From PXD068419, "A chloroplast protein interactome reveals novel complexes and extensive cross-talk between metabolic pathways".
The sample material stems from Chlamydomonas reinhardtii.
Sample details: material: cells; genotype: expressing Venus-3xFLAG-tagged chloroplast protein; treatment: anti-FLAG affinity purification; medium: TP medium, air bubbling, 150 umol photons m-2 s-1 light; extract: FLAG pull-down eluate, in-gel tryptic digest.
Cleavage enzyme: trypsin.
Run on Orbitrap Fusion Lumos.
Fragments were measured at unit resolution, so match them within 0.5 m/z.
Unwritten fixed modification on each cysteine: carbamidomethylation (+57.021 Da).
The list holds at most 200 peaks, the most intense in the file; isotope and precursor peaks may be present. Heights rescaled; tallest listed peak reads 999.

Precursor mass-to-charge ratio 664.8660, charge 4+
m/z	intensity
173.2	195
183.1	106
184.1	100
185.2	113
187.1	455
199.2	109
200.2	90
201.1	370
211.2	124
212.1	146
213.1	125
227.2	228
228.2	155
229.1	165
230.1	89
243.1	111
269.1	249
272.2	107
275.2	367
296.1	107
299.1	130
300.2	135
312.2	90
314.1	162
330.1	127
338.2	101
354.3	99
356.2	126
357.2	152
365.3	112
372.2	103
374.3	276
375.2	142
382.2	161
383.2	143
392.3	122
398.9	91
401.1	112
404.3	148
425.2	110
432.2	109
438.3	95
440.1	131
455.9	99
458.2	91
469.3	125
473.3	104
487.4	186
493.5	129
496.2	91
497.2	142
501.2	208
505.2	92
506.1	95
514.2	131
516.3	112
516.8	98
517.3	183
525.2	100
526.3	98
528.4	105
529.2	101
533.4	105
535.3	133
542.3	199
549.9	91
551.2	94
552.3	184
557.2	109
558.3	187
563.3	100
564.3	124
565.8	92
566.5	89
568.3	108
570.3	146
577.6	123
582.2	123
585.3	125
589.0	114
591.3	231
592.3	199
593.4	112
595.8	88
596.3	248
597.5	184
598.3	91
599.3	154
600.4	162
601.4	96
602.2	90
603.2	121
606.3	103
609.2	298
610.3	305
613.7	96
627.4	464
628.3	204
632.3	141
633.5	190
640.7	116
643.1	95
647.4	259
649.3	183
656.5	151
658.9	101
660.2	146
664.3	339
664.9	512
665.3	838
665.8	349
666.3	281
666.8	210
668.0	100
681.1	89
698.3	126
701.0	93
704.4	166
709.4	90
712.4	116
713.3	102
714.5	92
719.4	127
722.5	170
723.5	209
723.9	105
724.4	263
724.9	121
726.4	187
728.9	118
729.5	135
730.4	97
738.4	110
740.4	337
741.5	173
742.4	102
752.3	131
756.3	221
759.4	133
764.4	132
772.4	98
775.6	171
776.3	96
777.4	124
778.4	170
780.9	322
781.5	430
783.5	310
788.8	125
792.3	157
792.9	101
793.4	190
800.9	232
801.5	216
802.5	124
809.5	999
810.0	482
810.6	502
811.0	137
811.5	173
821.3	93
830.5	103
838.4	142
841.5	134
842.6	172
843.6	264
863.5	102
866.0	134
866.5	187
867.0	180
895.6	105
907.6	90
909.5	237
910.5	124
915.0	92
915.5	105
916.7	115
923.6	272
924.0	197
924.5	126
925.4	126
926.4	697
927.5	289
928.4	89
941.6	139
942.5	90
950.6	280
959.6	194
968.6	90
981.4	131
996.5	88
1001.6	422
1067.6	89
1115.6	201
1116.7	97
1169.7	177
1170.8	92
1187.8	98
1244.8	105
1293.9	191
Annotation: 275.2: y2 | 374.3: y3 | 382.2: b4 | 469.3: b5 | 487.4: y4 | 570.3: b6 | 600.4: y5 | 627.4: b7 | 628.3: b7 iso1 | 723.9: y12²⁺ | 740.4: b8 | 741.5: b8 iso1 | 780.9: y13²⁺ | 783.5: a9 | 809.5: y14²⁺ | 842.6: y7 | 866.0: y15²⁺ | 926.4: b10 | 927.5: b10 iso1 | 941.6: y8 | 942.5: y8 iso1 | 1169.7: y10 | 1170.8: y10 iso1
Matches:
1) LGPNSTGIADLGNNYNNVNKLIVKK	99%
Modifications: none
Formula: C116H194N34O37
Bonds covered: 16 of 24
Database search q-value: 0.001
Observed mass: 2655.435 Da
Stretches of unproven order: L1-N4, A9-D10, N14-Y15, N19-K20